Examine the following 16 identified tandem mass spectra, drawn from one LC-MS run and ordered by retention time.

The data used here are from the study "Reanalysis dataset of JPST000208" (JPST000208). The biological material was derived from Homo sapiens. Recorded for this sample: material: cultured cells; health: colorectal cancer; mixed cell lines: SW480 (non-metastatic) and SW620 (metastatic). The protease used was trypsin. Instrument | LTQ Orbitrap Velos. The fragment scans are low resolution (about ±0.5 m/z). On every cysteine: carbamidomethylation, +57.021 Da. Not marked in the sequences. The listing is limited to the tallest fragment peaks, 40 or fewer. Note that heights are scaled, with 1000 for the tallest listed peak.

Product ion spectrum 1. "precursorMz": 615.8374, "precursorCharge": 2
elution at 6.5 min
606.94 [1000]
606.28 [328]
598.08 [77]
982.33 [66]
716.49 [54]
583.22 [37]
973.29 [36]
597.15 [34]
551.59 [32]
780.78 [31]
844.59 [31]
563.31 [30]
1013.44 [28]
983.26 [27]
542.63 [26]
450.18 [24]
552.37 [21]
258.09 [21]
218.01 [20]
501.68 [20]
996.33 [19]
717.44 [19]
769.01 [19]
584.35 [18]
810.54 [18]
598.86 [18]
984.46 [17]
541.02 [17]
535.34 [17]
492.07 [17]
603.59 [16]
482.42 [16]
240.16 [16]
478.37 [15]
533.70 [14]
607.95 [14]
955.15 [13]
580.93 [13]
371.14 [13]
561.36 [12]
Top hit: EKEKLQQEAK [0.90]
Modified residues: none
Monoisotopic mass: 1229.6616 Da
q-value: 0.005
Assigned peaks: 218.01: y2 | 258.09: b2 | 551.59: y9^2 | 606.94: parent-H2O^2 | 716.49: y6 | 717.44: y6 iso1 | 844.59: y7 | 973.29: y8 | 1013.44: b8

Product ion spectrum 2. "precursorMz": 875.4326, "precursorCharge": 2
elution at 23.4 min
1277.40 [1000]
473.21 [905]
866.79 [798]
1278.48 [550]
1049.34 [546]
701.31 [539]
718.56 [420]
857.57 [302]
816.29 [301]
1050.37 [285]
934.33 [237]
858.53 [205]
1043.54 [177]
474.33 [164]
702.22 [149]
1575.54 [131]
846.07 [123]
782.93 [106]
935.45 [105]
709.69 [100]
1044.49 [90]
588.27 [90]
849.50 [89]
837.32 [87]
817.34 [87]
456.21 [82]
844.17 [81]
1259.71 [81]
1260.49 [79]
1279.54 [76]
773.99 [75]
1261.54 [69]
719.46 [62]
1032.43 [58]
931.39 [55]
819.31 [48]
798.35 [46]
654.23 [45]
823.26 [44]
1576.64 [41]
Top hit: ANEKYGRDDIDNIAR [0.99]
Modified residues: none
Monoisotopic mass: 1748.8442 Da
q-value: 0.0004
Assigned peaks: 456.21: y4-NH3 | 473.21: y4 | 474.33: y4 iso1 | 588.27: y5 or b5-H2O | 654.23: y11^2 | 701.31: y6 | 702.22: y6 iso1 | 718.56: y12^2 | 773.99: y13-H2O^2 | 782.93: y13^2 | 798.35: y7-H2O | 816.29: y7 | 817.34: y7 iso1 | 819.31: b7 | 866.79: parent-H2O^2 | 931.39: y8 | 934.33: b8 | 935.45: b8 iso1 | 1032.43: b9-NH3 | 1049.34: b9 | 1050.37: b9 iso1 | 1277.40: b11 | 1278.48: b11 iso1 | 1575.54: b14 | 1576.64: b14 iso1

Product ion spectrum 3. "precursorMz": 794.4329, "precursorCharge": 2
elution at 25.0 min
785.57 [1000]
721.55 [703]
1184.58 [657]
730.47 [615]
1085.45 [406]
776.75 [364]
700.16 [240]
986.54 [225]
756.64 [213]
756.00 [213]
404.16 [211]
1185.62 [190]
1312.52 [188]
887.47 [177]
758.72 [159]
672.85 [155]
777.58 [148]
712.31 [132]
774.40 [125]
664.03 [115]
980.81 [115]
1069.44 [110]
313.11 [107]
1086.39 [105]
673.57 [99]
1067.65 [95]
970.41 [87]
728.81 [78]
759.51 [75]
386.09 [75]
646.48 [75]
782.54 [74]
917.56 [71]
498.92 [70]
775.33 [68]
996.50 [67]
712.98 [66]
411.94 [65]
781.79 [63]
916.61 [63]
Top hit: NECVVVIRVDKEK [0.99]
Modified residues: only the fixed ones
Monoisotopic mass: 1586.8450 Da
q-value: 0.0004
Assigned peaks: 404.16: y3 or b3 | 664.03: y11-H2O^2 | 672.85: y11^2 | 721.55: b12^2 | 774.40: y6 | 775.33: y6 iso1 | 785.57: parent-H2O^2 | 887.47: y7 | 970.41: b8 | 986.54: y8 | 1067.65: y9-H2O | 1069.44: b9 | 1085.45: y9 | 1086.39: y9 iso1 | 1184.58: y10 or b10 | 1312.52: b11

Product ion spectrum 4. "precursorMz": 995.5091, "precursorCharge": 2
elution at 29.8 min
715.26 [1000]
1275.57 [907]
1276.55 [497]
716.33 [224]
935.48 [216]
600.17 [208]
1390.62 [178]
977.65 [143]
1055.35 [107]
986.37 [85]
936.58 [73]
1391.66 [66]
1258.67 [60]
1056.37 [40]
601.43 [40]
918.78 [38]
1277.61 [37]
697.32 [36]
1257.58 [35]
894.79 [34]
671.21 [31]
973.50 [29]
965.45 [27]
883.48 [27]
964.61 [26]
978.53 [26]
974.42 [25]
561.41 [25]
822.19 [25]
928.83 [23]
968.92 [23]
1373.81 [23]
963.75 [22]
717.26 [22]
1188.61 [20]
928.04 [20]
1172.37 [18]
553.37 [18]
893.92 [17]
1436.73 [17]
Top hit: TQRVDDPQDVFKPTTSR [0.90]
Modified residues: none
Monoisotopic mass: 1988.9916 Da
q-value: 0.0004
Assigned peaks: 561.41: y5 | 600.17: b5 | 671.21: y6-H2O | 697.32: b6-H2O | 715.26: b6 | 716.33: b6 iso1 | 935.48: y8 | 936.58: y8 iso1 | 986.37: parent-H2O^2 | 1055.35: b9 | 1056.37: b9 iso1 | 1257.58: y11-H2O | 1275.57: y11 | 1276.55: y11 iso1 | 1390.62: y12 | 1391.66: y12 iso1

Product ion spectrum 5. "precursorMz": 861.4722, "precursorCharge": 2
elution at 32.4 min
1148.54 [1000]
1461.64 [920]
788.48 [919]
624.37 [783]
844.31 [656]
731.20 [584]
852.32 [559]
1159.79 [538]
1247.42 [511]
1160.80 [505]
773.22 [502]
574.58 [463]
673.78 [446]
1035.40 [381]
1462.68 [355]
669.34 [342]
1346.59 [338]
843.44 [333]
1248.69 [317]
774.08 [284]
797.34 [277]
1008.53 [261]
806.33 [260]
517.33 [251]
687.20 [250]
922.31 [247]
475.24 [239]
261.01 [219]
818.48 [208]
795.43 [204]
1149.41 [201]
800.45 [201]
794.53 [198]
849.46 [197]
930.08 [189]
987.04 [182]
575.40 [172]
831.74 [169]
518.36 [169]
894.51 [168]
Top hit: GVSVDRNGHIIVVDNK [0.90]
Modified residues: none
Monoisotopic mass: 1720.9220 Da
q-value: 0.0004
Assigned peaks: 261.01: y2 | 475.24: y4 | 624.37: b12^2 | 673.78: b13^2 | 687.20: y6 | 788.48: b15^2 | 800.45: y7 | 852.32: parent-H2O^2 | 922.31: b9 | 1035.40: b10 | 1148.54: b11 | 1149.41: b11 iso1 | 1247.42: b12 | 1346.59: b13 | 1461.64: b14 | 1462.68: b14 iso1

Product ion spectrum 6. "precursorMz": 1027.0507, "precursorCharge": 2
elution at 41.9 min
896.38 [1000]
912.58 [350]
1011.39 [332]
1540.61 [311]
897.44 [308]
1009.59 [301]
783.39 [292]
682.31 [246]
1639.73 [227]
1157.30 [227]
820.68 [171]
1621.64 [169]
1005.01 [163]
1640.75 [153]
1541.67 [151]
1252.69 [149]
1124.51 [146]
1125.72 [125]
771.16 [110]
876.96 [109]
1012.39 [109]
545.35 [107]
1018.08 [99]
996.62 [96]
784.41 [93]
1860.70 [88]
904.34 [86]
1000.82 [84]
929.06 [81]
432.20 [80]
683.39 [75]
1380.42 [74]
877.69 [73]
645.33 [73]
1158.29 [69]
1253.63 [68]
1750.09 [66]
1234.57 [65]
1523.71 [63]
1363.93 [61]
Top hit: TQAIVCQQLDLTHLKER [0.99]
Modified residues: only the fixed ones
Monoisotopic mass: 2052.0786 Da
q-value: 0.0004
Assigned peaks: 432.20: y3 | 545.35: y4 | 645.33: a6 | 682.31: y5 | 683.39: y5 iso1 | 771.16: y12^2 | 783.39: y6 | 784.41: y6 iso1 | 820.68: y13^2 | 876.96: y14^2 | 896.38: y7 | 897.44: y7 iso1 | 912.58: y15^2 | 1011.39: y8 | 1012.39: y8 iso1 | 1018.08: parent-H2O^2 | 1124.51: y9 | 1157.30: b10 | 1158.29: b10 iso1 | 1234.57: y10-H2O | 1252.69: y10 | 1380.42: y11 | 1523.71: y12-NH3 | 1540.61: y12 | 1541.67: y12 iso1 | 1621.64: b14 | 1639.73: y13 | 1640.75: y13 iso1 | 1750.09: b15 | 1860.70: b16-H2O

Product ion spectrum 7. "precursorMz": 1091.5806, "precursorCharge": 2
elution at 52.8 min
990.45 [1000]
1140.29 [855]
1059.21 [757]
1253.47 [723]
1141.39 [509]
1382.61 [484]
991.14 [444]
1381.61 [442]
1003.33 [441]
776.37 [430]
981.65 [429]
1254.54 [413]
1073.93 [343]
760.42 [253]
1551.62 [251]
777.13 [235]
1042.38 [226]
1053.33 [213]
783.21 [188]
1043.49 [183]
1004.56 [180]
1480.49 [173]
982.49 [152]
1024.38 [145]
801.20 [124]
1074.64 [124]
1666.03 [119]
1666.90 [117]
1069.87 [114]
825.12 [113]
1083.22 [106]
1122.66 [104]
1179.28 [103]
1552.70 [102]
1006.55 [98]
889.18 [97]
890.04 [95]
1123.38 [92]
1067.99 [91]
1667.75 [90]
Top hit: SDLTVDAVKLHNELQSGSLR [0.99]
Modified residues: none
Monoisotopic mass: 2181.1390 Da
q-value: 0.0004
Assigned peaks: 760.42: y7 | 776.37: y14^2 | 783.21: b8-H2O | 801.20: b8 | 889.18: y8 | 990.45: y18^2 | 1003.33: y9 | 1024.38: b10-H2O | 1042.38: b10 | 1043.49: b10 iso1 | 1123.38: y10-NH3 | 1140.29: y10 | 1141.39: y10 iso1 | 1253.47: y11 | 1254.54: y11 iso1 | 1381.61: y12 | 1551.62: y14 | 1552.70: y14 iso1

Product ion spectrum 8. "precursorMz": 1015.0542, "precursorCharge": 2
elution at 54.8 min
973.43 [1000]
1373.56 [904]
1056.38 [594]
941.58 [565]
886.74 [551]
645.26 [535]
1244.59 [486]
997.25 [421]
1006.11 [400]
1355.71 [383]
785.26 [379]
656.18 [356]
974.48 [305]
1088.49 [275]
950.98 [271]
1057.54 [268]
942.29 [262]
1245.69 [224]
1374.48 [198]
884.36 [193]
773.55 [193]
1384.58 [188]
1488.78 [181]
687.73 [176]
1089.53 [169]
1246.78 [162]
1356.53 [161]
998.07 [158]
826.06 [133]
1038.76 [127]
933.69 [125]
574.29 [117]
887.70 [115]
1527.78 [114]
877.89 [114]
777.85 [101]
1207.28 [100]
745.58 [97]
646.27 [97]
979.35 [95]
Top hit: KELGLDEGVDSLKAAIQSR [0.99]
Modified residues: none
Monoisotopic mass: 2028.0851 Da
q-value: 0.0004
Assigned peaks: 574.29: y5 | 645.26: y6 | 646.27: y6 iso1 | 656.18: b6 | 687.73: y13^2 | 773.55: y7 | 785.26: b7 | 884.36: b17^2 | 886.74: y17^2 | 950.98: y18^2 | 973.43: y9 | 974.48: y9 iso1 | 1006.11: parent-H2O^2 | 1056.38: b10 | 1057.54: b10 iso1 | 1088.49: y10 | 1089.53: y10 iso1 | 1244.59: y12 | 1245.69: y12 iso1 | 1373.56: y13 | 1374.48: y13 iso1 | 1384.58: b13 | 1488.78: y14

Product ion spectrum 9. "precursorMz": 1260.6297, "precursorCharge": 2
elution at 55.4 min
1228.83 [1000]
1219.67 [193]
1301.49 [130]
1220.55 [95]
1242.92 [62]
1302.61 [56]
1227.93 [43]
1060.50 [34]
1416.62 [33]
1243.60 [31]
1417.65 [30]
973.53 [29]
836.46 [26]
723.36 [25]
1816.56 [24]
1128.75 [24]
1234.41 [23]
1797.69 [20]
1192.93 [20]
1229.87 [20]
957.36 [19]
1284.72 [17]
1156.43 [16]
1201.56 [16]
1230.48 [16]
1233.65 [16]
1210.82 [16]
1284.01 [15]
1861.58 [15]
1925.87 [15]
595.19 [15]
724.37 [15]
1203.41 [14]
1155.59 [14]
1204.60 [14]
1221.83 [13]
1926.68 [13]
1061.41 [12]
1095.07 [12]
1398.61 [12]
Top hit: ISIEM[Oxidation]NGTLEDQLSHLKQYER [0.90]
Modified residues: oxidation on M5
Monoisotopic mass: 2519.2326 Da
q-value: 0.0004
Assigned peaks: 595.19: y4 | 723.36: y5 | 724.37: y5 iso1 | 836.46: y6 | 973.53: y7 | 1060.50: y8 | 1061.41: y8 iso1 | 1219.67: b11 | 1220.55: b11 iso1 | 1301.49: y10 | 1302.61: y10 iso1 | 1416.62: y11 | 1417.65: y11 iso1 | 1797.69: b16 | 1925.87: b17 | 1926.68: b17 iso1

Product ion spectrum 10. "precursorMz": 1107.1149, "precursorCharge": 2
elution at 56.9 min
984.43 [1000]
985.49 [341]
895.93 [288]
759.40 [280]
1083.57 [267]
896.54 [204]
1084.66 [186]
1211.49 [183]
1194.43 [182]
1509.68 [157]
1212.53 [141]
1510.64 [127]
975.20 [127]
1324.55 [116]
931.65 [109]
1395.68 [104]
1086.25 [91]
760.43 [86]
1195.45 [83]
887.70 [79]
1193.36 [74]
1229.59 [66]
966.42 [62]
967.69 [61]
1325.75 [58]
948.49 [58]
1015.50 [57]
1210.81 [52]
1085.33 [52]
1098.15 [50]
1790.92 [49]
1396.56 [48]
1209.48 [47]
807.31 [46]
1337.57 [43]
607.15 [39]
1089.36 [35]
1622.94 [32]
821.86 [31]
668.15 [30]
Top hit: TYSAPAINAIQVPKPFSGPVR [0.99]
Modified residues: none
Monoisotopic mass: 2212.2004 Da
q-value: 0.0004
Assigned peaks: 759.40: y7 | 760.43: y7 iso1 | 895.93: y17^2 | 931.65: y18^2 | 966.42: y9-H2O | 975.20: y19^2 | 984.43: y9 | 985.49: y9 iso1 | 1083.57: y10 | 1084.66: y10 iso1 | 1098.15: parent-H2O^2 | 1194.43: y11-NH3 | 1195.45: y11-NH3 iso1 | 1211.49: y11 or b12-H2O | 1229.59: b12 | 1324.55: y12 | 1325.75: y12 iso1 | 1395.68: y13 | 1396.56: y13 iso1 | 1509.68: y14 | 1510.64: y14 iso1 | 1622.94: y15 | 1790.92: y17

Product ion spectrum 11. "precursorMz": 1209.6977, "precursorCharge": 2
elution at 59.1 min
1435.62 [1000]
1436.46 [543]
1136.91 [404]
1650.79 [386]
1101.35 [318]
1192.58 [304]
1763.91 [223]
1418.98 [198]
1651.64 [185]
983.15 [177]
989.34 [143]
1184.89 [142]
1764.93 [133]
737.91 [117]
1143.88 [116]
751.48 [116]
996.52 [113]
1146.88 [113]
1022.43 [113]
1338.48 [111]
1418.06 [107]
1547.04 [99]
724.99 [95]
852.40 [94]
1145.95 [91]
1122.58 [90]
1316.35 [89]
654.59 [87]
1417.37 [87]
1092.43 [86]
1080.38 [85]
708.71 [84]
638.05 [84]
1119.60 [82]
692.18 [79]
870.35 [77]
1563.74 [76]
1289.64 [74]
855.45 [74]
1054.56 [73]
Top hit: LQVTNVLSQPLTQATVKLEHAK [0.90]
Modified residues: none
Monoisotopic mass: 2417.3642 Da
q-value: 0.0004
Assigned peaks: 638.05: b6-NH3 | 724.99: y6 | 855.45: b8 | 983.15: b9 | 989.34: y18^2 | 996.52: y9 | 1080.38: b10 | 1101.35: b20^2 | 1136.91: b21^2 | 1338.48: y12 | 1435.62: y13 | 1436.46: y13 iso1 | 1563.74: y14 | 1650.79: y15 | 1651.64: y15 iso1 | 1763.91: y16 | 1764.93: y16 iso1

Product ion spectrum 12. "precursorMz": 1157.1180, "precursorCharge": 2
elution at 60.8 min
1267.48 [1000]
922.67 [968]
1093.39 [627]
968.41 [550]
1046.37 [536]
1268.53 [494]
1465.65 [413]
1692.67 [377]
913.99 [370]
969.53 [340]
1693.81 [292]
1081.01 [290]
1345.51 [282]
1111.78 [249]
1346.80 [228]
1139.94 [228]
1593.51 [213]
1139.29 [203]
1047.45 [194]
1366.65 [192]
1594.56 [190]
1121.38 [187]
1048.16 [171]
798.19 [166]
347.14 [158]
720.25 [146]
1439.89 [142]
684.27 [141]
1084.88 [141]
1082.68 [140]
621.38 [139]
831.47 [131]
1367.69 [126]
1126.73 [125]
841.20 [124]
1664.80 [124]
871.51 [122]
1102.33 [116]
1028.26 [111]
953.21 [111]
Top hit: LLQDVRQDLADVVQVCEGKK [0.90]
Modified residues: only the fixed ones
Monoisotopic mass: 2312.2158 Da
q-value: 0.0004
Assigned peaks: 720.25: y6 | 922.67: y16^2 | 968.41: b8 | 969.53: b8 iso1 | 1046.37: y9 | 1047.45: y9 iso1 | 1267.48: b11 | 1268.53: b11 iso1 | 1345.51: y12 | 1366.65: b12 | 1367.69: b12 iso1 | 1465.65: b13 | 1664.80: a15 | 1692.67: b15 | 1693.81: b15 iso1

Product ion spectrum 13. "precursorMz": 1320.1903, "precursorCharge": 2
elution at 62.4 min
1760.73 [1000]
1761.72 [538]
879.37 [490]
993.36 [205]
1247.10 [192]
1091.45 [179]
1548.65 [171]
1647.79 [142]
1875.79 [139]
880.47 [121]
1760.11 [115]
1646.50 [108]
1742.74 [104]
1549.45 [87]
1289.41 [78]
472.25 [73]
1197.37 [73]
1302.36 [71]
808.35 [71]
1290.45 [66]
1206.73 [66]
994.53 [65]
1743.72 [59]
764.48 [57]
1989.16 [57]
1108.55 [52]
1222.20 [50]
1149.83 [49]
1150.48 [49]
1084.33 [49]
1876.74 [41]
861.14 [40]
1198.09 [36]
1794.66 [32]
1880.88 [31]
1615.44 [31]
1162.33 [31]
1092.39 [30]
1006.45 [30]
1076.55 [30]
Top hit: VKLFYLDPDAQKLDFSSAEPEVK [0.99]
Modified residues: none
Monoisotopic mass: 2638.3530 Da
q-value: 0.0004
Assigned peaks: 472.25: y4 | 764.48: b6 | 879.37: b7 | 880.47: b7 iso1 | 993.36: y9 | 994.53: y9 iso1 | 1076.55: y19^2 | 1091.45: b9 | 1092.39: b9 iso1 | 1108.55: y10 | 1149.83: y20^2 | 1206.73: y21^2 | 1247.10: b22^2 | 1548.65: y14 | 1742.74: y16-H2O | 1760.73: y16 | 1761.72: y16 iso1 | 1875.79: y17 | 1876.74: y17 iso1 | 1880.88: b16

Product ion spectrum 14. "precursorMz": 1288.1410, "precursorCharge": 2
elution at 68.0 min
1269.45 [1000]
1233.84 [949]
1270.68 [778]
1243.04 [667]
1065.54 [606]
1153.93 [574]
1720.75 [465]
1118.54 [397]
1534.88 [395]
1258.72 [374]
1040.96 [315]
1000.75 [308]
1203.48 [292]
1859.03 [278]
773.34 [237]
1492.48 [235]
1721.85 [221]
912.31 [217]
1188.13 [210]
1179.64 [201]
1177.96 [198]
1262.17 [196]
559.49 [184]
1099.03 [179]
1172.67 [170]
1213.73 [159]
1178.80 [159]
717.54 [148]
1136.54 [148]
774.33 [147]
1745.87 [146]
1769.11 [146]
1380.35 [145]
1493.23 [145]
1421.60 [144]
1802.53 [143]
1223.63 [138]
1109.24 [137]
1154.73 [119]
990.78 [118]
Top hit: VAVAGCCHGELDKIYETLALAER [0.99]
Modified residues: only the fixed ones
Monoisotopic mass: 2574.2570 Da
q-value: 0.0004
Assigned peaks: 559.49: y5 | 773.34: y7 | 774.33: y7 iso1 | 912.31: b9 | 1065.54: y9 | 1109.24: y19-H2O^2 | 1136.54: b11-H2O or b21^2 | 1153.93: y20^2 | 1203.48: y21^2 | 1269.45: b12 | 1421.60: y12 | 1492.48: b14-H2O | 1534.88: y13 | 1720.75: y15 | 1721.85: y15 iso1 | 1802.53: b16

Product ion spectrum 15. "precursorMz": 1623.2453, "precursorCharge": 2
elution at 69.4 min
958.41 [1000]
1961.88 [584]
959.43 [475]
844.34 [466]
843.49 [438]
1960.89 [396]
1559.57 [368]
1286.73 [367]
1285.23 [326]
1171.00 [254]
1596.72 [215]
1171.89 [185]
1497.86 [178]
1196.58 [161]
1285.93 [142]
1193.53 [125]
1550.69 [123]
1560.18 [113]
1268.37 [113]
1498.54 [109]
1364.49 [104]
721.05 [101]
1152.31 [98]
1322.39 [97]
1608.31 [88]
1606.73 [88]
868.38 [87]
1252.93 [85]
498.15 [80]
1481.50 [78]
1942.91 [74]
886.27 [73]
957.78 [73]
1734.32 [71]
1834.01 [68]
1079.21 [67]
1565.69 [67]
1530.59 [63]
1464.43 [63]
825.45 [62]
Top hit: IRLDETDDPDDYGDRESGCSFVLALMQK [0.90]
Modified residues: only the fixed ones
Monoisotopic mass: 3244.4653 Da
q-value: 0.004
Assigned peaks: 498.15: b4 | 825.45: b7-H2O | 843.49: b7 | 958.41: b8 | 959.43: b8 iso1 | 1152.31: b10-H2O | 1196.58: y10 | 1268.37: b11-NH3 | 1285.23: b11 | 1364.49: b24^2 | 1942.91: y17-H2O | 1960.89: y17 | 1961.88: y17 iso1

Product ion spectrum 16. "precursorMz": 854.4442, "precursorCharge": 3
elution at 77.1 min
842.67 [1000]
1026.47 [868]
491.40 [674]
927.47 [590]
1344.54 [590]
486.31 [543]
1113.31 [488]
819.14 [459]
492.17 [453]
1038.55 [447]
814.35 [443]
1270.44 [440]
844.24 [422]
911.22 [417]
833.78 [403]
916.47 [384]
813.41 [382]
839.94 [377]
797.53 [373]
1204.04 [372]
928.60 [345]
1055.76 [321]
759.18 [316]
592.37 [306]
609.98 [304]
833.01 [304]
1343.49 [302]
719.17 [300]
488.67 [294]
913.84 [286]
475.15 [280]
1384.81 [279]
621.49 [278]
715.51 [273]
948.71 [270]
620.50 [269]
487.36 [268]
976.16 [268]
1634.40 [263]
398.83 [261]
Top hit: RTLDNLTIVTTDLEQEVEGMRK [0.90]
Modified residues: none
Monoisotopic mass: 2560.3167 Da
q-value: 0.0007
Assigned peaks: 398.83: b7-H2O^2 | 486.31: b4 | 488.67: y8^2 | 491.40: y4 | 609.98: y10^2 | 620.50: y5 | 719.17: y6 | 814.35: b7 | 927.47: b8 | 928.60: b8 iso1 | 976.16: y8 | 1026.47: b9 | 1038.55: y18^2 | 1343.49: b12